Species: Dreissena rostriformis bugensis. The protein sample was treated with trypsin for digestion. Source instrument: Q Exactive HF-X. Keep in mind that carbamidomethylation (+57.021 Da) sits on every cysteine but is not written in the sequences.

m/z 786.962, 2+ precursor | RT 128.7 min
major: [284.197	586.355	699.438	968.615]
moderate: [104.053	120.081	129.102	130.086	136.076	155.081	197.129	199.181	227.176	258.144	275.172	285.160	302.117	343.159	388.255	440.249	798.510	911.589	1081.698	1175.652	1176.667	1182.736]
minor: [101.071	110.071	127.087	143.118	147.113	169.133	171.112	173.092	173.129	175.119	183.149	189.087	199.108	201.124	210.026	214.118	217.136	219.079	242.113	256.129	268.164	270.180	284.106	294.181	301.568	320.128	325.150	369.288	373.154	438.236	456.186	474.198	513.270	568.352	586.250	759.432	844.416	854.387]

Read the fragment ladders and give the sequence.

Precursor: m/z 786.962; charge: 2+; neutral mass: 1571.909 Da.

y-ion series, C-terminus onward, starting at 19.018 (water plus a proton):
y1 147.113: +128.095 = K
y2 275.172: +128.059 = Q
y3 388.255: +113.083 = L/I
y5 586.355: +198.100 = possibly P + T
y6 699.438: +113.083 = L/I
y7 798.510: +99.072 = V
y8 911.589: +113.079 = L/I
y9 968.615: +57.026 = G
y10 1081.698: +113.083 = L/I
y11 1182.736: +101.038 = T
Last y -> MH+ (whole peptide): 390.18 = residues not identified by this step

b series (read from the N-terminus; start 1.007, a proton):
b2 219.079: +218.072 = possibly A + M(+15.99), or M + S
b3 320.128: +101.049 = T

Between the cleavages of b 320.128 and y 1182.736, by the precursor mass: 71.06 = A

Partial sequence: <218.072>TATLGLVL<198.100>LQK. Mass does not tell L from I, so L stands for either.

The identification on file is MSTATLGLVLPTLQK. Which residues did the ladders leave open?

The gap of 218.072 is MS, calculated 218.073.
The gap of 198.100 is PT, calculated 198.100.
The whole peptide comes to 1571.896 Da, against 1571.909 measured.

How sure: 90%
Peak annotations: y5 586.355, y9 968.615, y6 699.438, internal LGL 284.197, y7 798.510, b3-H2O 302.117, y10 1081.698, M immonium 104.053, internal PTLQ 440.249, y1-H2O 129.102, y1-NH3 130.086, internal TA-H2O 155.081, y2-NH3 258.144, y2 275.172, y3 388.255, y8 911.589, y11 1182.736, y1 147.113, b4-H2O 373.154, internal LG 171.112, internal GLV 270.180, b3 320.128, internal TA 173.092, b5-H2O 474.198, internal LG-CO 143.118, internal PT 199.108, internal ST 189.087, Q immonium 101.071, y5-H2O 568.352, b2 219.079